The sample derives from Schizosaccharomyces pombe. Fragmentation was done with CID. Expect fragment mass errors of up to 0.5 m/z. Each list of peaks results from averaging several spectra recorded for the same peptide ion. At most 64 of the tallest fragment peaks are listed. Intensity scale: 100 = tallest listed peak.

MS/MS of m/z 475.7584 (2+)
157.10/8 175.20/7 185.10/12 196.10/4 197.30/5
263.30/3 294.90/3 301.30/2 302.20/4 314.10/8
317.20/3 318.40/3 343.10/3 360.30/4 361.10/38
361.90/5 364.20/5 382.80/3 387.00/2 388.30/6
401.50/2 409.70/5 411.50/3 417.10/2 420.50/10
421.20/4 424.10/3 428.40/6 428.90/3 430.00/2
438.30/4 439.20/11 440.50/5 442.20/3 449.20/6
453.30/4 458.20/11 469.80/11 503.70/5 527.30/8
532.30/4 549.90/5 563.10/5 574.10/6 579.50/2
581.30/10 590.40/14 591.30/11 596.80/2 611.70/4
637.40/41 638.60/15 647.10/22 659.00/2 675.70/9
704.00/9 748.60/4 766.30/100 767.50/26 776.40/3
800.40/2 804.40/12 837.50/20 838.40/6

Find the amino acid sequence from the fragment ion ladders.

A precursor at m/z 475.7584 with charge 2+ means a neutral mass of 949.502 Da.

y series, read from the C-terminus, starting from water plus a proton (19.018):
y1 175.20: +156.18 = R
y2 361.10: +185.90 = W
y4 637.40: +276.30 = a gap (could be E + F, or E + M(+15.99), or L/I + Y, in either order)
y5 766.30: +128.90 = E
y6 837.50: +71.20 = A
What is left from the last y ion to MH+: 113.01 = L/I

Starting from a proton (1.007), the b series reads from the N-terminus:
b2 185.10: +184.09 = a gap (could be A + L/I, or P + S, in either order)
b3 314.10: +129.00 = E
b5 590.40: +276.30 = a gap (could be E + F, or E + M(+15.99), or L/I + Y, in either order)
b6 776.40: +186.00 = W
The last b ion falls 156.10 short of MH+ minus water, which corresponds to R

What the steps support is LAE{276.30}WR; they leave the rest open. Read L as L or I.

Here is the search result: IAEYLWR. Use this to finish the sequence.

Gap 276.30 -> YL (276.147)
The peptide's calculated mass is 949.502 Da.

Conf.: 95%
Matched peaks:
- y1, 175.20
- y2, 361.10
- y4, 637.40
- y5, 766.30
- y6, 837.50
- b2, 185.10
- b3, 314.10
- b5, 590.40
- b6, 776.40
- y4 isotope, 638.60
- y6 isotope, 838.40